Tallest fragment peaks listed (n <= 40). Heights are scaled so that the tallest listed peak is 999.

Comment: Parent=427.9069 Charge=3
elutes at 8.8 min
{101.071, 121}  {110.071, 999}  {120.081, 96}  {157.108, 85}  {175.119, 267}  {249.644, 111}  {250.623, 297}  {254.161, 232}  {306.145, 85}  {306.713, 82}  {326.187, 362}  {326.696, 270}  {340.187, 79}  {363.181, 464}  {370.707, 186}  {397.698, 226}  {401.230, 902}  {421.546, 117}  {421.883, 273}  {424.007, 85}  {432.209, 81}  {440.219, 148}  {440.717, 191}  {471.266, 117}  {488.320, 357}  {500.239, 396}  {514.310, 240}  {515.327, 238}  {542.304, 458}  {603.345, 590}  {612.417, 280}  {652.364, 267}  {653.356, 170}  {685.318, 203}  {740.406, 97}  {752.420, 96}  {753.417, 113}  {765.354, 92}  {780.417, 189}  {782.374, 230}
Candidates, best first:
1. VRSQAHDSILR: 99%
Modified residues: none | Calculated monoisotopic mass: 1280.6949 Da | Precursor error: +3.1 ppm | Matched intensity: 44% | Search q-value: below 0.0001 | Protein: Uncharacterized protein (Amuc_0126, B2ULS6) | Protein positions: 606-616
Annotated peaks:
y(1)+	175.119
y(4)+	488.320
y(5)+	603.345
y(6)+	740.406
y(6)++	370.707
b(4)+	471.266
b(5)+	542.304
b(6)++	340.187
b(7)++	397.698
y(1)-H2O+	157.108
b(2)-NH3++	120.081
b(3)-NH3+	326.187
b(8)-H2O++	432.209
a(5)+	514.310
imm(Q)	101.071
imm(H)	110.071
Further peaks fit a co-eluting peptide: RPFPPGQHGMR, 3+, precursor 427.22. Ions: b(2)+ 254.161, y(3)+ 363.181, b(3)+ 401.230, y(4)+ 500.239, y(6)+ 685.318, b(7)+ 780.417, y(7)+ 782.374

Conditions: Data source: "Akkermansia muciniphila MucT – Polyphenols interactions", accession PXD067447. The sample originates from Akkermansia muciniphila ATCC BAA-835. Sample conditions: strain: MucT (ATCC BAA-835); material: cells; medium: basal medium; treatment: vehicle control; time: 12 h. Proteolytic enzyme: trypsin. Recorded with HCD fragmentation (instrument: Orbitrap Exploris 480).